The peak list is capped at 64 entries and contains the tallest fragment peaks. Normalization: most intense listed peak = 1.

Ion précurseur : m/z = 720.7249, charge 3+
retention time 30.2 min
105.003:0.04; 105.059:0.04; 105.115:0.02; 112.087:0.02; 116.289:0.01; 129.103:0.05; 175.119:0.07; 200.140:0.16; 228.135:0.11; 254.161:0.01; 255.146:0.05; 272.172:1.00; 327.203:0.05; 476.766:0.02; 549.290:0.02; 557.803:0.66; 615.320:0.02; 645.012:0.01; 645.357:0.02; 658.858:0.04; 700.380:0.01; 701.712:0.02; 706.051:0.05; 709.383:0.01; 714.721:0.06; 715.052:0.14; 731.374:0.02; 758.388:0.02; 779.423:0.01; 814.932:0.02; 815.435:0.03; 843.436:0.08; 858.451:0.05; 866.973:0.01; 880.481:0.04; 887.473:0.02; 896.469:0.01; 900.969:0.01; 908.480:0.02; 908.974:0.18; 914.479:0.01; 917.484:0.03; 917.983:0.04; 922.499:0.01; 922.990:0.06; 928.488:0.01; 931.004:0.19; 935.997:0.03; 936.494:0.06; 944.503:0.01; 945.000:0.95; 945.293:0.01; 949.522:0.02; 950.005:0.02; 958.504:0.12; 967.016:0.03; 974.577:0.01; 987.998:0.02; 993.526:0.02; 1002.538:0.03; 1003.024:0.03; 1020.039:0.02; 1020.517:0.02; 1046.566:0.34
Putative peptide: NLVTSLFRDNRIQTTEPR (very strong)
Monoisotopic mass: 2159.1447 Da | From protein: Large ribosomal subunit protein bL17 (rplQ, A0A1M6GAK4) | Measured neutral mass: 2159.153 Da | Order taken from the database: N1-L2, T4-R8, N10-R11
Peak annotations:
immonium R-NH3: 112.087
y1: 175.119
a2: 200.140
b2: 228.135
y2-H2O: 254.161
y2-NH3: 255.146
y2: 272.172
b3: 327.203
y9-NH3^2+: 549.290
y9^2+: 557.803
y10^2+: 615.320
y16^3+: 645.012
b11^2+: 658.858
parent-H2O^3+: 714.721
parent-NH3^3+: 715.052
y6: 731.374
y12-NH3^2+: 758.388
b13^2+: 779.423
y13-NH3^2+: 814.932
y13-NH3^2+ 13C: 815.435
y14-NH3^2+: 858.451
b15^2+: 880.481
y15-H2O^2+: 908.480
y15-NH3^2+: 908.974
y15^2+: 917.484
y15^2+ 13C: 917.983
b16-H2O^2+: 935.997
b16-NH3^2+: 936.494
b16^2+: 945.000
y16-NH3^2+: 958.504
y16^2+: 967.016
b17^2+: 993.526
b9: 1046.566

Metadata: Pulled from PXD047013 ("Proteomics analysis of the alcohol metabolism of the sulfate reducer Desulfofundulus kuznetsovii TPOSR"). The biological source of the sample is Desulfofundulus sp. TPOSR. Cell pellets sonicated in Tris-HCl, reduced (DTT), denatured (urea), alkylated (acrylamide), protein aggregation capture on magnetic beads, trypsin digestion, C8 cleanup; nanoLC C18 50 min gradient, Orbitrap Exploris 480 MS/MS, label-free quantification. The protease here was trypsin. Spectra were acquired by HCD fragmentation; the instrument was Orbitrap Exploris 480.